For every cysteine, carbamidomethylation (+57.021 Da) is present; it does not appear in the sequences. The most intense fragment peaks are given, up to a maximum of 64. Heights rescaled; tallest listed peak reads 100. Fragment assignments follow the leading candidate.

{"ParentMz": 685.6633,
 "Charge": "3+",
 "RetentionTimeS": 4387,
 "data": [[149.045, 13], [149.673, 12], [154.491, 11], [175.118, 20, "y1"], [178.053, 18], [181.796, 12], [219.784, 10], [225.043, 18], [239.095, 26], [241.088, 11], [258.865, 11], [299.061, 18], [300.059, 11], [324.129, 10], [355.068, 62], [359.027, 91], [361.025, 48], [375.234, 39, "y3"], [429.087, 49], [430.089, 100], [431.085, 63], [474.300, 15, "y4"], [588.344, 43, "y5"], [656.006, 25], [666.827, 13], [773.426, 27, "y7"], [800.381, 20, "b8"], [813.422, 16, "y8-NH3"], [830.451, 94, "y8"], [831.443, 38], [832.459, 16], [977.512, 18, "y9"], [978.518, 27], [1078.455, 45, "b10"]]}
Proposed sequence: AKGLEDGEYDFGGQNVTVR - probable
Molecular formula: C88H135N25O32
Theoretical neutral mass: 2053.9705 Da
Mass error: -1.2 ppm
Intensity explained: 32%
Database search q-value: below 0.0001
Order not shown by the fragments: A1-E8, Y9-D10, G13-Q14, T17-V18

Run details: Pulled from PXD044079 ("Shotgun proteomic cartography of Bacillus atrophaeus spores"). Organism(s): Bacillus atrophaeus ATCC 9372. Sample conditions: strain: ATCC 9372; material: spores; extract: SDS-PAGE single band, trypsin digest. Digestion was done with trypsin. What were the spectra measured on? Q Exactive HF.